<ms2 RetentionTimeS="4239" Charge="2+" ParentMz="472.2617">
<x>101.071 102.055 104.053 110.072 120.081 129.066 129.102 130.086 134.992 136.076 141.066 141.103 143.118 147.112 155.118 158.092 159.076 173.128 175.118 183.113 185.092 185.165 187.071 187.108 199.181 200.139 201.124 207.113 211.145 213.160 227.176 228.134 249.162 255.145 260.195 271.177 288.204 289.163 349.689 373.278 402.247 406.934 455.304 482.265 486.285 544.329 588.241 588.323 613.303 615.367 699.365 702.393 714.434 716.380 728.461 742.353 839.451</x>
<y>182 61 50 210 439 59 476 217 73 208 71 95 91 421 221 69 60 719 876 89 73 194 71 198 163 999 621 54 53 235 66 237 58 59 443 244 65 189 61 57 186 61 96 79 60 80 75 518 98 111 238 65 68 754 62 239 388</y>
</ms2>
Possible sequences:
1) NIQWINR (0.98)
Monoisotopic mass: 942.5035 Da | Mass error: +5.6 ppm | Share of listed intensity explained: 35% | From protein: Vitamin B12 transporter BtuB (btuB, Q9KVI9)
Identified fragments:
101.07 → Q immonium
158.09 → y1-NH3
175.12 → y1
200.14 → a2
228.13 → b2
289.16 → y2
402.25 → y3
588.32 → y4
699.37 → y5-NH3
716.38 → y5

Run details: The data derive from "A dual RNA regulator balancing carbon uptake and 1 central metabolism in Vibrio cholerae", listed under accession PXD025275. Species sampled: Vibrio cholerae O1 biovar El Tor str. N16961. Recorded for this sample: material: cell lysate immunoprecipitate; genotype: wild type with empty vector control; treatment: anti-FLAG pull-down; medium: LB; time: mid-log phase. The proteins underwent trypsin digestion. Tandem mass spectra were obtained on Q Exactive Plus by means of HCD fragmentation.